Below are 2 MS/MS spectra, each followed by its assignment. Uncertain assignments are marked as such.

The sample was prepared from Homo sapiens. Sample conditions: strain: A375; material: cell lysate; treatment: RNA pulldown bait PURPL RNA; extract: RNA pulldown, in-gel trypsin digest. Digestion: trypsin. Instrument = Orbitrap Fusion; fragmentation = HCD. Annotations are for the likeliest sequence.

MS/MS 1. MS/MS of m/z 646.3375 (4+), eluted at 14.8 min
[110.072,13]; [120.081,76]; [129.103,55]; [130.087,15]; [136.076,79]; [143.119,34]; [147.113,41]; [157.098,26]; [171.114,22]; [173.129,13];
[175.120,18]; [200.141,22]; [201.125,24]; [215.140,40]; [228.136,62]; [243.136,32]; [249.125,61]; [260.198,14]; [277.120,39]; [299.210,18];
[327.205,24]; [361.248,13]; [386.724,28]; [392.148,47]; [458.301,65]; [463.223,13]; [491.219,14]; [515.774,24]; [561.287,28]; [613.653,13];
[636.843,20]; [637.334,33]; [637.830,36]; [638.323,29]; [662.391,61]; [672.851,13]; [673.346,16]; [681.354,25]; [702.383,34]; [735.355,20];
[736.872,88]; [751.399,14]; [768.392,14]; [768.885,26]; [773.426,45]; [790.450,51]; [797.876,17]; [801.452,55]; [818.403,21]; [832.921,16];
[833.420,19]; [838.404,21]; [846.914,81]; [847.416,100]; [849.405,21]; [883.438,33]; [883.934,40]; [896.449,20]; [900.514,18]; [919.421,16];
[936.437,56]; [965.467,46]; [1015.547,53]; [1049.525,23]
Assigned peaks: imm(H) at 110.072, imm(F) at 120.081, a2 at 129.103, y1-17 at 130.087, imm(Y) at 136.076, internal-AV-28 at 143.119, y1 at 147.113, b2 at 157.098, internal-AV at 171.114, internal-SL-28 at 173.129, a3 at 200.141, internal-SL at 201.125, internal-TI at 215.140, b3 at 228.136, y2 at 260.198, a4 at 299.210, b4 at 327.205, y3 at 361.248, y7-18^2 at 386.724, y4 at 458.301, y6 at 662.391, b15^2 at 736.872, y7-17 at 773.426, y7 at 790.450, b16^2 at 818.403, b17-17^2 at 838.404, b17^2 at 846.914, b17^2 13C at 847.416, b18^2 at 896.449
Best candidate: VGAVDADKHHSLGGQYGVQGFPTIK at M+1, probability 0.85
Modified residues: none; Calculated monoisotopic mass: 2580.3085 Da; Taxon: Homo sapiens

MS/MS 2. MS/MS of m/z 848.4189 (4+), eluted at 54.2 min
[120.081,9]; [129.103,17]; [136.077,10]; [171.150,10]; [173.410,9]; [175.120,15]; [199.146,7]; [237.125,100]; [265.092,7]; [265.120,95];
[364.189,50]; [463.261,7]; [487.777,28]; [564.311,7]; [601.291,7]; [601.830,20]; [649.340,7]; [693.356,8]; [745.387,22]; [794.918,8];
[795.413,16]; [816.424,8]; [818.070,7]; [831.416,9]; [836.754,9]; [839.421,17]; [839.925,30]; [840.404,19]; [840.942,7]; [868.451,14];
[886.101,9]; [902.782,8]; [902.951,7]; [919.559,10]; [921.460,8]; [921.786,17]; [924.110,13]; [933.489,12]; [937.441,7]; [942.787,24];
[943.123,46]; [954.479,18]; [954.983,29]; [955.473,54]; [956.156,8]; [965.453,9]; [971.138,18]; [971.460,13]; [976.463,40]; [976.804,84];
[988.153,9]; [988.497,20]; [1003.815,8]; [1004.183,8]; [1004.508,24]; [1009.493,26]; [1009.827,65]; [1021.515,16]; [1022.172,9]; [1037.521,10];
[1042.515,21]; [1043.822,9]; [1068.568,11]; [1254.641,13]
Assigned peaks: imm(F) at 120.081, imm(Y) at 136.077, internal-VV-28 at 171.150, y1 at 175.120, internal-VV at 199.146, a2 at 237.125, b2 at 265.120, b3 at 364.189, b4 at 463.261, y9^2 at 487.777, b5 at 564.311, y11^2 at 601.830, y14^2 at 745.387, y15^2 at 794.918, y15^2 13C at 795.413, y24^3 at 836.754, y16^2 at 868.451, y26^3 at 924.110, y27^3 at 943.123, y18^2 at 954.479, y18^2 13C at 954.983, y28^3 at 976.804, y29^3 at 1009.827, y24^2 at 1254.641
Best candidate: TYVVTGN[Deamidated]M[Oxidation]GSNDKVGDFVATDLDTGRPSTTVR, probability 0.35 / TYVVTGNM[Oxidation]GSNDKVGDFVATDLDTGRPSTTVR at M+1, probability 0.20 / TYVVTGNM[Oxidation]GSN[Deamidated]DKVGDFVATDLDTGRPSTTVR, probability 0.10